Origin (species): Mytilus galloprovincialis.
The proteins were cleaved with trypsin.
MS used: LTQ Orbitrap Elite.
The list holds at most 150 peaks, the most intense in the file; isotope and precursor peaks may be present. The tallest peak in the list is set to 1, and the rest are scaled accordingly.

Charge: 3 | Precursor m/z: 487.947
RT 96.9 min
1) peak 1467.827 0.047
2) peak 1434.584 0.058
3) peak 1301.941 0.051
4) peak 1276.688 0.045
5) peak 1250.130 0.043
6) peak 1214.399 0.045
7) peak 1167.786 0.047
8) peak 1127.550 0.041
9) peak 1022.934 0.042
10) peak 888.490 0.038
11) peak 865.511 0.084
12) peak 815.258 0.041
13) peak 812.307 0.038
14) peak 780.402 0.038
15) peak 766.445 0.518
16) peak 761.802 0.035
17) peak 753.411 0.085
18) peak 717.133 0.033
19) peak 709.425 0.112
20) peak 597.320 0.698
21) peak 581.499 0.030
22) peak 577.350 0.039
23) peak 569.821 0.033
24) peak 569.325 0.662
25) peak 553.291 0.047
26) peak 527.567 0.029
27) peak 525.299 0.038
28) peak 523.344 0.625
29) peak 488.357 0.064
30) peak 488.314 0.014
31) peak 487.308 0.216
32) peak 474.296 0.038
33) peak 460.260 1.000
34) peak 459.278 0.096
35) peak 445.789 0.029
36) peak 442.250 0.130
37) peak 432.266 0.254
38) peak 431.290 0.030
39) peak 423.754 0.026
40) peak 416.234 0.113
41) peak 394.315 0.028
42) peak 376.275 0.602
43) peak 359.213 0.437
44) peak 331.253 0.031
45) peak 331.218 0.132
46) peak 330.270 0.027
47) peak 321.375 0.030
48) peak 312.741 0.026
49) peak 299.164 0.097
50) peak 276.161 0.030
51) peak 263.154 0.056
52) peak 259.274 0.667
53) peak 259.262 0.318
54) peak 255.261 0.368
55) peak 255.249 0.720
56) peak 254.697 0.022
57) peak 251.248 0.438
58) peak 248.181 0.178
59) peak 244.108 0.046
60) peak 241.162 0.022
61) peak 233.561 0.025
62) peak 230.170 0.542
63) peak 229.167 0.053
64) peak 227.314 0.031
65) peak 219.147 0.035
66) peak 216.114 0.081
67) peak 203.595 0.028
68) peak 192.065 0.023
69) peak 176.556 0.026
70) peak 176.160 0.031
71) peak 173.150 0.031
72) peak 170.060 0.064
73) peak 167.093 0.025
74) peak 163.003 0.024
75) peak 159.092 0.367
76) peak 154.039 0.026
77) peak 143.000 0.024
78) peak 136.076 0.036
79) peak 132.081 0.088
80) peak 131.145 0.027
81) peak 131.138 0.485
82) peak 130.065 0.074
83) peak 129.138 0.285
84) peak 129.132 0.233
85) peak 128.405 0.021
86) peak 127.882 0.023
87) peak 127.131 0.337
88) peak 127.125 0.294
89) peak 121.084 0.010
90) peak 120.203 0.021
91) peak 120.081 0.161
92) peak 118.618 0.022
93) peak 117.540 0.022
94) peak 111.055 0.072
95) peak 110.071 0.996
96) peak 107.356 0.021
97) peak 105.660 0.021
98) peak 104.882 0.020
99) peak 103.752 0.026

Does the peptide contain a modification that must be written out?
Yes, this peptide carries a TMT 6/10/11-plex tag on the N-terminus and a TMT 6/10/11-plex tag on K8.

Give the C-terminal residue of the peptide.
K, lysine.

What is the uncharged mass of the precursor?
(m/z − 1.00728) × 3 = 1460.819 Da.

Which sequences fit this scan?
[+229.1629]-ETHVGWFK[+229.1629] - confident

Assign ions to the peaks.
460.26 b2, 110.07 H immonium, 597.32 b3, 569.33 a3, 523.34 y2, 376.28 y1, 230.17 cleaved tag, 766.45 y4, 131.14 tag reporter, 359.21 b1, 159.09 W immonium, 127.13 tag reporter, 127.13 tag reporter, 129.14 tag reporter, 432.27 a2, 129.13 tag reporter, 120.08 F immonium, 331.22 a1, 442.25 b2-18, 709.43 y3, 299.16 b3^2, 753.41 b5, 865.51 y5, 216.11 internal GW-28, 244.11 internal GW, 131.15 tag reporter, 121.08 F immonium 13C

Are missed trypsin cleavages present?
Missed cleavages: none.

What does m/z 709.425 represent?
m/z 709.425 is labelled y3, which refers to the last 3 residues (WFK), charge 1+.

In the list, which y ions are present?
y1, y2, y3, y4 and y5.

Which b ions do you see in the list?
b1, b2, b3 and b5.